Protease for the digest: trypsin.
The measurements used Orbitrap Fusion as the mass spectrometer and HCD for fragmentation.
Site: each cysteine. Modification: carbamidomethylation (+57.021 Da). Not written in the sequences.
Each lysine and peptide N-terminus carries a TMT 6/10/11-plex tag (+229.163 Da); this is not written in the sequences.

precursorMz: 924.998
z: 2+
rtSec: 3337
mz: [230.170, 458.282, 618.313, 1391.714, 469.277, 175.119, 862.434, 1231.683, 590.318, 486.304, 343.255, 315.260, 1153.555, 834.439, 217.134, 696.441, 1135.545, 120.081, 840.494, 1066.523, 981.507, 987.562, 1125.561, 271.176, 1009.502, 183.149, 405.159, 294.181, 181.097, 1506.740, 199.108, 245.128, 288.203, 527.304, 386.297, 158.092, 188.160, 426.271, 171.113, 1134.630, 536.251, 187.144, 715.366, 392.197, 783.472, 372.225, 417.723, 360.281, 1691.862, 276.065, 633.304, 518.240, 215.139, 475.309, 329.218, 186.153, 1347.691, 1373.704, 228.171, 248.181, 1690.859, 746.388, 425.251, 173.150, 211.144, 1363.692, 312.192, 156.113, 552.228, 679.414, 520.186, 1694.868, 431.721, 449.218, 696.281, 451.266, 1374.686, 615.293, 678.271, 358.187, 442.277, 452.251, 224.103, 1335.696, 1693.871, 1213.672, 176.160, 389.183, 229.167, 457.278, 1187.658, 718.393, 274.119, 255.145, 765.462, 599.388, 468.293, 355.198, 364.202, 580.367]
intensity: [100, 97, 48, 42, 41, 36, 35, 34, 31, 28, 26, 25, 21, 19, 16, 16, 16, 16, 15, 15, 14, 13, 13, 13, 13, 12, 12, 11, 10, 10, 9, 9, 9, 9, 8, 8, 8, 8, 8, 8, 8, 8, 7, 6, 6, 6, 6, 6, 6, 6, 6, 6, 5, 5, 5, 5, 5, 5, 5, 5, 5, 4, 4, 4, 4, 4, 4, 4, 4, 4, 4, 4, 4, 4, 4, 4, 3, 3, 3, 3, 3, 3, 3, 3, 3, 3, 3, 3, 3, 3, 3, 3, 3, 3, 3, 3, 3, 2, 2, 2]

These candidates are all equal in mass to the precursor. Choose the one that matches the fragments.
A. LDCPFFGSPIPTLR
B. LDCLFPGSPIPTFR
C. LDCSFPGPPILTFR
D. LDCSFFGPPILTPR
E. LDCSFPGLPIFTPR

LDCPFFGSPIPTLR (A). Count of matched b and y ions: 21 for A, 7 for B, 7 for C, 12 for D and 7 for E.

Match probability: 99%
Ions assigned: 120.081 (imm. F), 158.092 (y1-NH3), 171.113 (int. PT-CO), 175.119 (y1), 181.097 (int. PT-H2O), 183.149 (int. PI-CO), 187.144 (int. TL-CO), 199.108 (int. PT), 211.144 (int. PI), 215.139 (int. TL), 217.134 (int. PF-CO), 230.170 (intact tag), 245.128 (int. PF), 271.176 (y2-NH3), 276.065 (int. DC), 288.203 (y2), 294.181 (int. IPT-H2O), 312.192 (int. IPT), 315.260 (a1), 343.255 (b1), 355.198 (int. GSPI), 372.225 (y3-NH3), 389.183 (int. FGSP), 392.197 (int. PFF), 405.159 (int. CPF), 449.218 (int. PFFG), 458.282 (b2), 468.293 (y4-H2O), 469.277 (y4-NH3), 486.304 (y4), 520.186 (int. DCPF), 536.251 (int. PFFGS), 552.228 (int. CPFF), 590.318 (a3), 599.388 (y5), 618.313 (b3), 633.304 (int. PFFGSP), 679.414 (y6-NH3), 696.441 (y6), 715.366 (b4), 765.462 (y7-H2O), 783.472 (y7), 834.439 (a5), 840.494 (y8), 862.434 (b5), 981.507 (a6), 987.562 (y9), 1009.502 (b6), 1066.523 (b7), 1125.561 (a8), 1134.630 (y10), 1135.545 (b8-H2O), 1153.555 (b8), 1213.672 (y11-H2O), 1231.683 (y11), 1335.696 (a10), 1363.692 (b10), 1373.704 (y12-H2O), 1374.686 (y12-NH3), 1391.714 (y12), 1506.740 (y13)